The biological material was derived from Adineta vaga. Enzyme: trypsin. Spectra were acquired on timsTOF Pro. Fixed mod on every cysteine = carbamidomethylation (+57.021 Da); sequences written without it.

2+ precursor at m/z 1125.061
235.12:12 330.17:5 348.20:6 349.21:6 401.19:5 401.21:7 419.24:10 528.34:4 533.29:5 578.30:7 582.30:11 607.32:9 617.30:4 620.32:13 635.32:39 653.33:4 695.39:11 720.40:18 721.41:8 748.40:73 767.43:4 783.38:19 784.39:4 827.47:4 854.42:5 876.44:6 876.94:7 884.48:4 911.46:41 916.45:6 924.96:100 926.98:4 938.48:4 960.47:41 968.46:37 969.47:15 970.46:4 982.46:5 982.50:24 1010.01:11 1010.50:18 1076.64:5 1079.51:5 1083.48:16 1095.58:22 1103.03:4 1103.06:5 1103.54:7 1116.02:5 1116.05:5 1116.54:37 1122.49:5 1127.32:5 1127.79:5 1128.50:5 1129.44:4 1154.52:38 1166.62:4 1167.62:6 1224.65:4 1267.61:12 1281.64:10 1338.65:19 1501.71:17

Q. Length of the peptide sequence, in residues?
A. A total of 20 residues.

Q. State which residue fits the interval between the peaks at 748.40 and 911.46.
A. For a gap of 163.06, the match is tyrosine (Y), with residue mass 163.06.

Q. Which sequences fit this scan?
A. TEVAPHLYAIADNAYSNMLR
Assignment confidence: 99%

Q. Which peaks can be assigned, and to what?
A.
* 924.96 = y16(2+)
* 748.40 = b7
* 960.47 = y17(2+)
* 911.46 = b8
* 635.32 = b6
* 1154.52 = y10
* 968.46 = y8
* 1116.54 = precursor-NH3(2+)
* 982.50 = b9
* 1095.58 = b10
* 1338.65 = y12
* 783.38 = y6
* 720.40 = a7
* 1501.71 = y13
* 1083.48 = y9
* 620.32 = y5
* 235.12 = PH internal
* 1267.61 = y11
* 695.39 = PHLYAI internal
* 1010.01 = y18(2+)
* 582.30 = PHLYA internal
* 419.24 = y3
* 1281.64 = b12
* 607.32 = a6
* 401.21 = b4
* 876.94 = y15(2+) 13C
* 916.45 = y16-NH3(2+)
* 348.20 = PHL internal
* 876.44 = y15(2+)
* 533.29 = y4
* 330.17 = b3
* 854.42 = y7
* 1116.05 = precursor-H2O(2+)
* 1166.62 = b11
* 617.30 = b6-H2O

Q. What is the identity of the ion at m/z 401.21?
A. The peak at m/z 401.21 is assigned to b4, which represents the first 4 residues (TEVA), charge 1+.

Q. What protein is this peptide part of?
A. Myosin heavy chain (EDS130_LOCUS17796, A0A814KYG7, Adineta ricciae), residues 154 to 173 (other genes whose proteins hold it: 10).

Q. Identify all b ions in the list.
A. b3, b4, b6, b7, b8, b9, b10, b11 and b12.